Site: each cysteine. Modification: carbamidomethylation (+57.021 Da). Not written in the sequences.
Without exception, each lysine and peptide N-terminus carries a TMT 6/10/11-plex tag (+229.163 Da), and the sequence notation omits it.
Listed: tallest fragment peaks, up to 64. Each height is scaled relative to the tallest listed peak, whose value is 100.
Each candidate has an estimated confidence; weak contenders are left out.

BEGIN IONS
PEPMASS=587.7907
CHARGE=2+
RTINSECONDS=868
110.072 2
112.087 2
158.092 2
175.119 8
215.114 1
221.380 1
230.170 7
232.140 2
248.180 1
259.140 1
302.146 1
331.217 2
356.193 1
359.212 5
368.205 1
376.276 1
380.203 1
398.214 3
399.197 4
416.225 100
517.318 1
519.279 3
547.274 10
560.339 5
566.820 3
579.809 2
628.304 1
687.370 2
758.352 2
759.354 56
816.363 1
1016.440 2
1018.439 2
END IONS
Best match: EGMPDPSGR
Assignment confidence: 0.95
Runners-up: none
PTMs: only the fixed ones; Formula: C45[13C]4H80N13[15N]O17S; Mass error: +1.5 ppm; Bonds covered: 5 of 8; Source protein: Translation initiation factor IF-2 (infB, A0A6P1ZGM7); Protein positions: 287-295; Taxon: Oceanidesulfovibrio marinus; Precursor neutral mass: 1173.567 Da; Order not fixed by the main ion series: G2-M3, P4-D5, P6-S7
Identified fragments:
mz,ion
112.09,immonium R-NH3
158.09,y1-NH3+
175.12,y1+
215.11,y2-NH3+
230.17,tag ion
232.14,y2+
302.15,y3-NH3+
331.22,a1+
359.21,b1+
398.21,y4-H2O+
399.20,y4-NH3+
416.23,y4+
519.28,a3+
547.27,b3+
628.30,y6+
759.35,b5+
816.36,y8+

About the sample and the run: Sampled organism(s): Oceanidesulfovibrio marinus. Conditions of this sample: run type: fraction series; strain: CS1; material: cells. Proteins were cut into peptides with trypsin. Measured on Q Exactive Plus (HCD).